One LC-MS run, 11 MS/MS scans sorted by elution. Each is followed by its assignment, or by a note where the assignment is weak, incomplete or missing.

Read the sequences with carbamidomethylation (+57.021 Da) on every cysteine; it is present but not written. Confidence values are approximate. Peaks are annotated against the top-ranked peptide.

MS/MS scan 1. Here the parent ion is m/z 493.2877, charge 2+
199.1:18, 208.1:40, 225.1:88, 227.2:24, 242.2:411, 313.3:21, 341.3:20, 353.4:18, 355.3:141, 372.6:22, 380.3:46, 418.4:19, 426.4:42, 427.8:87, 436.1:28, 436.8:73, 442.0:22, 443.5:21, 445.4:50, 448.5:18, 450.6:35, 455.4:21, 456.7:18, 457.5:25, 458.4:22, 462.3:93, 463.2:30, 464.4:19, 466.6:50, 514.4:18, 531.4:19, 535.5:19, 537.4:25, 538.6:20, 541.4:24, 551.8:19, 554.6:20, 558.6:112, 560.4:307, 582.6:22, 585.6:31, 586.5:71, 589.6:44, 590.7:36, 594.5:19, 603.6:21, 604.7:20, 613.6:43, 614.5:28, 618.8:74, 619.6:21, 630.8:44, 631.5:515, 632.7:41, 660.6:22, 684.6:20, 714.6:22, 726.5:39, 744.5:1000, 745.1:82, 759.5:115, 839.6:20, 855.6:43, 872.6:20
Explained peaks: 242.2: b2; 355.3: b3; 426.4: b4; 427.8: y8-H2O++; 436.8: y8++; 445.4: y4; 541.4: b5; 560.4: y5; 631.5: y6; 744.5: y7; 839.6: b8; 855.6: y8-NH3
Peptide call: LQLAS(+27.99)GQLK (90%)
Explained intensity: 60%

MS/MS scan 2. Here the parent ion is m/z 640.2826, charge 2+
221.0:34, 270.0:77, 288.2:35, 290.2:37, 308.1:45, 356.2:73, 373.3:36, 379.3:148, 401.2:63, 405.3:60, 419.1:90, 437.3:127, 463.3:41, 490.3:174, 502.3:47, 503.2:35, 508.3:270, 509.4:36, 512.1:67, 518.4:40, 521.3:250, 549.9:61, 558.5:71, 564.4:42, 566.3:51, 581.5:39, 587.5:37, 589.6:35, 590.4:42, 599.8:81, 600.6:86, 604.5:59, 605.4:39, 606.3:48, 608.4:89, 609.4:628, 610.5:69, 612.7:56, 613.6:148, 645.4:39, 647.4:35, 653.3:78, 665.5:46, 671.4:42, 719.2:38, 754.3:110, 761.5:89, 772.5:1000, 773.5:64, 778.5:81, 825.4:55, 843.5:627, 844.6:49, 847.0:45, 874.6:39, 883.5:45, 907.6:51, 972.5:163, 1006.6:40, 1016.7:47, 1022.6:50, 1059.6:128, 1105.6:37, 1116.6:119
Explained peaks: no ion series assigned
Peptide call: unknown

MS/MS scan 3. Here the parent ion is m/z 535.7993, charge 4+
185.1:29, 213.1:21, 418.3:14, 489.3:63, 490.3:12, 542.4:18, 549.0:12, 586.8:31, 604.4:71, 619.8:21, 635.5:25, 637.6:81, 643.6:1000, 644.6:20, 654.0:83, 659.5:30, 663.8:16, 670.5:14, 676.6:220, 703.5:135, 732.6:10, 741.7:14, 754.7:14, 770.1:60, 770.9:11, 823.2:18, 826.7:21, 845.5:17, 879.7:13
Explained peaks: no ion series assigned
Peptide call: unknown

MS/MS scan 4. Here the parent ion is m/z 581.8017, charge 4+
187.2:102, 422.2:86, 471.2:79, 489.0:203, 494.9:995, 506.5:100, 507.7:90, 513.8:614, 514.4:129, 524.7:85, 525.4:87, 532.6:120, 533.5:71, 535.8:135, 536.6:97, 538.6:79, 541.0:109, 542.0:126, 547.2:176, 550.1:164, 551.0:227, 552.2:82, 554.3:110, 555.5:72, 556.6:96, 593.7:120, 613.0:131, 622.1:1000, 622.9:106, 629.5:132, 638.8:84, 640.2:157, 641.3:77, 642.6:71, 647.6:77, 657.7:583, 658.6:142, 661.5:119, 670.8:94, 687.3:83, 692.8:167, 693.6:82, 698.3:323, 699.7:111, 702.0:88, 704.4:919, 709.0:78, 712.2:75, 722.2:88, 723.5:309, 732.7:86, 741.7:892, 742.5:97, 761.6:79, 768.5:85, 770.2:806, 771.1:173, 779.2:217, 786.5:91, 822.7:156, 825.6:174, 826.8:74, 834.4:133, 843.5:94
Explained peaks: 187.2: a2; 494.9: y14+++; 506.5: b11++; 513.8: y15+++; 542.0: b12++; 622.1: y11++; 647.6: y19+++; 657.7: y12++; 692.8: y13++; 704.4: y21+++; 723.5: y6; 741.7: y14++; 770.2: y15++; 786.5: b8; 843.5: b9
Peptide call: TIGLDSAQGPAAGN(+0.98)YIADHVKPK (95%)
Explained intensity: 55%

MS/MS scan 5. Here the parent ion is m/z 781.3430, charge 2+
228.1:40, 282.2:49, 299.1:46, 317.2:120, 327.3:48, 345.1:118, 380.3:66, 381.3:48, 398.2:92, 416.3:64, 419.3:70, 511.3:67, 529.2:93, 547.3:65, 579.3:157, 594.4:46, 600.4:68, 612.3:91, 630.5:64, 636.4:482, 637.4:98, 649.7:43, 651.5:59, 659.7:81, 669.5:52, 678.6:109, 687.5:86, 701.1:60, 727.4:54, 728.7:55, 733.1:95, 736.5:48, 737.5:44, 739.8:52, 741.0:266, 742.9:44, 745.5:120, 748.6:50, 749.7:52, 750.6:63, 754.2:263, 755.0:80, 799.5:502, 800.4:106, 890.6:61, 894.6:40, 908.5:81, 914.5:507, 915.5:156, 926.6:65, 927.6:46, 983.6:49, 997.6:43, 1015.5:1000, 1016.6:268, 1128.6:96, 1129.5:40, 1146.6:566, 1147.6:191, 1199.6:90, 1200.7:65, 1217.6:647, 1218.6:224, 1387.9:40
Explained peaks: no ion series assigned
Peptide call: unassigned

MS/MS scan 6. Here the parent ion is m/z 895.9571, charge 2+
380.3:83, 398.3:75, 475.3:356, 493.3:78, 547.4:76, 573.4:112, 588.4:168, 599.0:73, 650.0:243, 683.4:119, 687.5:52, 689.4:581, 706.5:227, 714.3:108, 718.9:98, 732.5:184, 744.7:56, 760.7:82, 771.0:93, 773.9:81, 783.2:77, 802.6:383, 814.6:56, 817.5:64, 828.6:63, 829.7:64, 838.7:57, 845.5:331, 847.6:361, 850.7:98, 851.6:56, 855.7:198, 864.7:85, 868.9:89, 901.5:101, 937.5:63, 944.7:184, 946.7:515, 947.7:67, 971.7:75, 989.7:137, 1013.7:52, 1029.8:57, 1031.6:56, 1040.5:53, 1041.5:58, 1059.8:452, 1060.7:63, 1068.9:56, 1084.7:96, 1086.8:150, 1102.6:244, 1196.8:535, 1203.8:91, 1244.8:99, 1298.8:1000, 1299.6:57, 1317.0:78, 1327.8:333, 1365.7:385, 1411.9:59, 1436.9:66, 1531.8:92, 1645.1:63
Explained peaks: 547.4: y5; 573.4: b10++; 599.0: y11++; 714.3: y13++; 732.5: b6; 760.7: y7; 771.0: y14++; 814.6: y15++; 817.5: a7; 828.6: b7-NH3; 845.5: b7; 847.6: y8; 944.7: b8; 946.7: y9; 947.7: y9 13C; 1013.7: b9-H2O; 1031.6: b9; 1059.8: y10; 1060.7: y10 13C; 1196.8: y11; 1244.8: b11; 1327.8: y12; 1531.8: b14; 1645.1: b15
Peptide call: YSNVMHIVSNVTGQ(+0.98)LK (90%)
Explained intensity: 40%

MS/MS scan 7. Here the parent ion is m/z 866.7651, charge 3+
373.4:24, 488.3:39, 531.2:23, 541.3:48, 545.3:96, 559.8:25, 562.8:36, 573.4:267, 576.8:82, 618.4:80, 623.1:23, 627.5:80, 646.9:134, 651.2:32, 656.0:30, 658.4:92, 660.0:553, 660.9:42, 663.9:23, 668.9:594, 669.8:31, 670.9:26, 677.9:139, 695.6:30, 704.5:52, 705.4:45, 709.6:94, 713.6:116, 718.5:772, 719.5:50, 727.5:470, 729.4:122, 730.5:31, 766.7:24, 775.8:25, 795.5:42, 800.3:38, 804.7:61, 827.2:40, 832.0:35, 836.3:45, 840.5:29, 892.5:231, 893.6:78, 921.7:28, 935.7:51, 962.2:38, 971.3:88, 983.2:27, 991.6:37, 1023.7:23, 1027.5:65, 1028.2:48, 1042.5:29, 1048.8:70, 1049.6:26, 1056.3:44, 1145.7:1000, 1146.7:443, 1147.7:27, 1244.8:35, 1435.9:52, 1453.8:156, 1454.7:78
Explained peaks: no ion series assigned
Peptide call: no reliable match

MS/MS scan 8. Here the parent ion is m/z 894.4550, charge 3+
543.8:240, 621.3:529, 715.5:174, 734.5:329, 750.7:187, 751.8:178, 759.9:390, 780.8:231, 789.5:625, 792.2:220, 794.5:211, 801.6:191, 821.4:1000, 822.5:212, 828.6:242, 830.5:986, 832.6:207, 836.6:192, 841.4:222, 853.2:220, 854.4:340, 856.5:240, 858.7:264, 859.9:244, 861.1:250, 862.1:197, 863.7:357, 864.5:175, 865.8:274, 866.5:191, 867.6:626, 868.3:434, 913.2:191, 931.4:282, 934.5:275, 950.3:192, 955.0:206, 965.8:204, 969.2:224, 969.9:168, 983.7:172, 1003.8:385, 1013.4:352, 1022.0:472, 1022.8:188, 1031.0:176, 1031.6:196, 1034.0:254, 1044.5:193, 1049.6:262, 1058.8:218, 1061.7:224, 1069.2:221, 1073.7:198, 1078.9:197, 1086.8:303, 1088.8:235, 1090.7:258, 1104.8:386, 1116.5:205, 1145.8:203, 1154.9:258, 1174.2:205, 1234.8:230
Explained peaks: 621.3: y5; 734.5: y6; 759.9: b14++; 789.5: b7 or y14++; 821.4: y7; 822.5: y7 13C; 931.4: b17++; 934.5: y8; 1003.8: b9; 1049.6: y9; 1088.8: b20++; 1104.8: b10; 1234.8: y11
Peptide call: HPVVEQVLTTPFVANDLSLDDN(+0.98)TR (95%)
Explained intensity: 28%

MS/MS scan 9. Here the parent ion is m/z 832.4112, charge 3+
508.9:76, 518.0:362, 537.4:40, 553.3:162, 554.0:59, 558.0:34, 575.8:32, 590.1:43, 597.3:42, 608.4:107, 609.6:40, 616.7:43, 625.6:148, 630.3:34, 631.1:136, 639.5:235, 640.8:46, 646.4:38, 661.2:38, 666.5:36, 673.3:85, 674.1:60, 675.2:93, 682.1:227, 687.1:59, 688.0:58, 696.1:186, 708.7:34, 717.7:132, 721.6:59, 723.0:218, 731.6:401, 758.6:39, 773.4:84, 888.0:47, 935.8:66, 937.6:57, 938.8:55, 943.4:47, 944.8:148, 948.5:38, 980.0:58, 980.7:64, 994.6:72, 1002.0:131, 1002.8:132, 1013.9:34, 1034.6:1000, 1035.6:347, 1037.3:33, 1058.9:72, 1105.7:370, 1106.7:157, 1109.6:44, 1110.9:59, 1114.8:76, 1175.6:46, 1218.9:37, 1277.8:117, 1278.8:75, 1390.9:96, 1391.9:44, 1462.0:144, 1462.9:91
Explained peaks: no ion series assigned
Peptide call: no peptide assigned

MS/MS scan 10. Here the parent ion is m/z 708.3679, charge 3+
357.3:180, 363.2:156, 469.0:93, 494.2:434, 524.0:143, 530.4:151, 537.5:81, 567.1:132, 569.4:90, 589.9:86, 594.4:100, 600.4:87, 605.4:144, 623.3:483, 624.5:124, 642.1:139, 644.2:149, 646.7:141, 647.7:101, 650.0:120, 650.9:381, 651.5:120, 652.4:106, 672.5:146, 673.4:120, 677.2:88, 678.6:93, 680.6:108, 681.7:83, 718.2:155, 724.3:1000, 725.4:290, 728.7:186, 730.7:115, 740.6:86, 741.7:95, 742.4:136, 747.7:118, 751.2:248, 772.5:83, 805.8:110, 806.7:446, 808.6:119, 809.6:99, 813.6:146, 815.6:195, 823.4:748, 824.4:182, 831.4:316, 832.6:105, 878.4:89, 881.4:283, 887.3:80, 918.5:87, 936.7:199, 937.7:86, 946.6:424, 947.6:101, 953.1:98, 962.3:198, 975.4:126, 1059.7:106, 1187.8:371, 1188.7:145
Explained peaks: no ion series assigned
Peptide call: no peptide assigned

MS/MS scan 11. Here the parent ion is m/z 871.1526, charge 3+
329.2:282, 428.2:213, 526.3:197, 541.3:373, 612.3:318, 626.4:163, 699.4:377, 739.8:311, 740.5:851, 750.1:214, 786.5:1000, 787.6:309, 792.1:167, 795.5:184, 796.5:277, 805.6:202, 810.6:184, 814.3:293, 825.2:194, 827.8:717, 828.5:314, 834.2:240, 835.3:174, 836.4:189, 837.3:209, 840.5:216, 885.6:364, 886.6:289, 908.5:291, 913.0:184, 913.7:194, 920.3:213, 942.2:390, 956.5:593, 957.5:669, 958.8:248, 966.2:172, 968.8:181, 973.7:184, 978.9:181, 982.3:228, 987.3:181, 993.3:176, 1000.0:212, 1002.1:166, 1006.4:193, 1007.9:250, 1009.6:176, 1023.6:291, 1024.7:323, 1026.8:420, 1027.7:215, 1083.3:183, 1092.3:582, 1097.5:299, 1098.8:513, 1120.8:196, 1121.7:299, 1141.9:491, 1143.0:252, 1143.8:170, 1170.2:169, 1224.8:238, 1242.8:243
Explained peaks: 329.2: y3; 428.2: y4; 541.3: y5; 612.3: y6; 699.4: y7; 827.8: y16++; 956.5: b19++; 957.5: b10; 1000.0: b20++; 1026.8: b21-H2O++; 1083.3: b22-H2O++; 1092.3: b22++; 1141.9: b23++; 1170.2: b24++; 1224.8: b12-H2O; 1242.8: b12
Peptide call: GVGIVEFAIAWVLNNGAVTSAIVGPR isolated at M+1 (90%)
Explained intensity: 32%

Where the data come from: Proteins were subjected to digestion with trypsin. Fragment masses are of low resolution, good to about 0.5 m/z.